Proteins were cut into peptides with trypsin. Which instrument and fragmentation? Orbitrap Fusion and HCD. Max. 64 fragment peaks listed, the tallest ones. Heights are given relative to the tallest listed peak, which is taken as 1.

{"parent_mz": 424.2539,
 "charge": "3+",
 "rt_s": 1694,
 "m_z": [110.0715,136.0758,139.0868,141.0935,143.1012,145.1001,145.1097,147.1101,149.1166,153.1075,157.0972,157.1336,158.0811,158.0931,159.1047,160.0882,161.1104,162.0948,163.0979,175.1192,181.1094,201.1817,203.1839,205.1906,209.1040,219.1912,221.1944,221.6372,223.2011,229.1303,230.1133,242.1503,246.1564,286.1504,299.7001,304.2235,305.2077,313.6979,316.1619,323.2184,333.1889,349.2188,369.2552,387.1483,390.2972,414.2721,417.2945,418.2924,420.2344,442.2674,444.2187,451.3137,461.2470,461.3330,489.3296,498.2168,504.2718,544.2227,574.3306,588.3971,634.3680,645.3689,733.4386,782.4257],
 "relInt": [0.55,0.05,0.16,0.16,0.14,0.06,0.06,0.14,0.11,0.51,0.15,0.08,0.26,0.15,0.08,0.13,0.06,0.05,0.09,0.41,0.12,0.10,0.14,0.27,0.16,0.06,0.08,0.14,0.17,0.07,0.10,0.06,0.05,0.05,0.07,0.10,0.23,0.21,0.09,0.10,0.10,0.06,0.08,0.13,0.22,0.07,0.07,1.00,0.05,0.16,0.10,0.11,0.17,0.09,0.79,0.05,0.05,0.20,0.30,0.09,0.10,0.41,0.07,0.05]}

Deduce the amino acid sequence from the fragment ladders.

For precursor m/z 424.2539 and charge 3+: neutral mass 1269.740 Da.

The y ladder begins at 19.018 (water plus a proton) and is read from the C-terminus:
y1 175.1192: +156.1014 = R
y2 246.1564: +71.0372 = A
y3 333.1889: +87.0325 = S
y4 461.2470: +128.0581 = Q
y5 574.3306: +113.0836 = L/I
y6 645.3689: +71.0383 = A
y7 782.4257: +137.0568 = H
Gap from the last y ion to MH+: 488.32 = possibly A + L/I, after taking off the terminal +304.21 (order not shown)

In the b series, reading runs from the N-terminus and begins at a proton (1.007):
b1 418.2924: +417.2851 = L/I with the terminal +304.21
b2 489.3296: +71.0372 = A

It matches (itraq8)-LAHALQSAR, which is 1269.746 Da by calculation. The mass differences alone cannot distinguish L from I.

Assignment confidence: 99%
Annotated peaks: immonium H (110.0715); y1-NH3 (158.0931); y1 (175.1192); AH-CO internal (181.1094); AH internal (209.1040); y2-NH3 (229.1303); LQ internal (242.1503); y2 (246.1564); b3(2+) (313.6979); y3-NH3 (316.1619); y3 (333.1889); b4(2+) (349.2188); b1 (418.2924); y4-NH3 (444.2187); y4 (461.2470); b2 (489.3296); y5 (574.3306); y6 (645.3689); y7 (782.4257)